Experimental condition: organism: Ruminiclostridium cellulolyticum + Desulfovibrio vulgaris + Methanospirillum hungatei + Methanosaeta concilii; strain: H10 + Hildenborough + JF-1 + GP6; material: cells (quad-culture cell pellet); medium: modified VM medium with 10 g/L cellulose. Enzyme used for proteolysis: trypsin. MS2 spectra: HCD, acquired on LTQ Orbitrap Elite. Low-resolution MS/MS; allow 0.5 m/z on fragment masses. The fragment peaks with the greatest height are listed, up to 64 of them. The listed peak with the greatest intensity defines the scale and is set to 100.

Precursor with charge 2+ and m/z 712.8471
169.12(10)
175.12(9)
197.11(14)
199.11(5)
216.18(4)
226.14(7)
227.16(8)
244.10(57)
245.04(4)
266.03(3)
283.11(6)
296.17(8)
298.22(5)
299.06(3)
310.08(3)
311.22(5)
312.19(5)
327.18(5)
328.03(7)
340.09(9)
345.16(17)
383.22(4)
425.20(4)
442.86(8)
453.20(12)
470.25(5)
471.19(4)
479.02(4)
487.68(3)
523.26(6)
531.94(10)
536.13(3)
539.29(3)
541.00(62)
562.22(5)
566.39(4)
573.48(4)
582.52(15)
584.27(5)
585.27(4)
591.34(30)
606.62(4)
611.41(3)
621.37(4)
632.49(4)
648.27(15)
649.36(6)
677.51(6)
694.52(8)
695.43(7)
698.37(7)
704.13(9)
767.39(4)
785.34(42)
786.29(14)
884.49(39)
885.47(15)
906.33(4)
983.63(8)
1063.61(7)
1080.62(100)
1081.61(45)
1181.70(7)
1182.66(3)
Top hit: NETPVVSNNSAHR
Confidence: 99%
Formula: C57H93N21O22; Intensity explained: 77%; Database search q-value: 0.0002; Source protein: Aspartate-semialdehyde dehydrogenase (Ccel_2591, B8I6S7); Order not shown by the fragments: N1-E2
Annotated peaks: y1 = 175.12, a2 = 216.18, b2-H2O = 226.14, b2-NH3 = 227.16, b2 = 244.10, y2 = 312.19, b3-H2O = 327.18, b3-NH3 = 328.03, b3 = 345.16, y3 = 383.22, b4-NH3 = 425.20, y8^2+ = 442.86, y4-NH3 = 453.20, y4 = 470.25, b5-H2O = 523.26, y10-H2O^2+ = 531.94, y10^2+ = 541.00, y11-H2O^2+ = 582.52, y5 = 584.27, y11^2+ = 591.34, y6 = 698.37, p-H2O^2+ = 704.13, y7-H2O = 767.39, y7 = 785.34, y7 iso1 = 786.29, y8 = 884.49, y8 iso1 = 885.47, y9 = 983.63, y10-NH3 = 1063.61, y10 = 1080.62, y10 iso1 = 1081.61, y11 = 1181.70, y11 iso1 = 1182.66